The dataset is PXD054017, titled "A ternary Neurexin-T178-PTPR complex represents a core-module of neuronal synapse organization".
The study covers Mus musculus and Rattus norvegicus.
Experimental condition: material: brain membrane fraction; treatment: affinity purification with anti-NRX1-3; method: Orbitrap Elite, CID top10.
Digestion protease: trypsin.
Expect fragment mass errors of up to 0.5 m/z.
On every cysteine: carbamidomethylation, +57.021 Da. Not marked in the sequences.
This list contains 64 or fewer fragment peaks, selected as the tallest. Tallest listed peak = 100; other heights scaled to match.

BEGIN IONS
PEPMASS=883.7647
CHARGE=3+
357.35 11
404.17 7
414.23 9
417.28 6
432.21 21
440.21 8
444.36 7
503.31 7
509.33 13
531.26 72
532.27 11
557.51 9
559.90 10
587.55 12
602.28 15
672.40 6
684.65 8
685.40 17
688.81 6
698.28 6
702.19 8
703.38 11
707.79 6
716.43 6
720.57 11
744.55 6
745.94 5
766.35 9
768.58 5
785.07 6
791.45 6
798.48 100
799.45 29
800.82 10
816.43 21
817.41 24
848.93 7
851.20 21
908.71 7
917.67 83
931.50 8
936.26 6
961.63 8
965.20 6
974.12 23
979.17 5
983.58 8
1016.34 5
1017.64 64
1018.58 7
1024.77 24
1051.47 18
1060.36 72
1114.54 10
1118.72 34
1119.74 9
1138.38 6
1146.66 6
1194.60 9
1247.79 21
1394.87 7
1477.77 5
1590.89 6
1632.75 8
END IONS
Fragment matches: {"357.35": "y3", "404.17": "a3", "414.23": "b3-H2O", "432.21": "b3", "444.36": "y4", "503.31": "a4", "509.33": "y9++", "531.26": "b4", "532.27": "b4 isotope", "557.51": "y5", "559.90": "y10++", "602.28": "b5", "685.40": "b6-H2O", "702.19": "b12++", "703.38": "b6", "720.57": "y6", "745.94": "y13-H2O++", "766.35": "b13++", "791.45": "y7", "798.48": "b7-H2O", "816.43": "b7", "851.20": "y15-H2O++", "908.71": "y16-H2O++", "917.67": "y16++", "931.50": "b8", "965.20": "y17-H2O++", "974.12": "y17++", "1017.64": "y9", "1018.58": "y9 isotope", "1024.77": "y18++", "1060.36": "y19++", "1118.72": "y10", "1119.74": "y10 isotope", "1194.60": "b21-H2O++", "1247.79": "y11", "1394.87": "y12", "1632.75": "b14"}
Possible peptides:
  [Formyl]-CENVATLDPINFETPEAYISLPK, probable
Modified residues: formylation on the N-terminus
Molecular formula: C118H181N27O40S
Matched intensity: 77%
Bonds covered: 15 of 22
Observed mass: 2648.272 Da
Stretches of unproven order: C1-N3, P9-N11, P15-E16, L21-K23